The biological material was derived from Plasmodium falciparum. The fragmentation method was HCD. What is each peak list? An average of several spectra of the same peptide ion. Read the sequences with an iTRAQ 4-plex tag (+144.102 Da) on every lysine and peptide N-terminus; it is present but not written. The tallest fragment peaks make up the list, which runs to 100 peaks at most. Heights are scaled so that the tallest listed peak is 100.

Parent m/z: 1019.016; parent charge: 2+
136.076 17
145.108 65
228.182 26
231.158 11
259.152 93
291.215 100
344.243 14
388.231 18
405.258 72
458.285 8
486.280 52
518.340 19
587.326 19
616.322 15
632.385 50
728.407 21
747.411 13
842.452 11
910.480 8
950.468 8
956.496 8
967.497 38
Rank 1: NINELNNNGYDNINK
ID confidence: 99%
Molecular formula: C80[13C]6H137N25[15N]2O30; Calculated monoisotopic mass: 2036.0167 Da; Order not fixed by the main ion series: I2-N3, E4-L5
Fragment annotation: 291.215 is y1, 405.258 is y2, 518.340 is y3, 632.385 is y4, 747.411 is y5, 910.480 is y6, 967.497 is y7, 259.152 is b1, 486.280 is b3, 728.407 is b5, 842.452 is b6, 956.496 is b7, 388.231 is y2-NH3, 950.468 is y7-NH3, 231.158 is a1, 344.243 is a2, 458.285 is a3, 136.076 is imm. Y, 145.108 is tag ion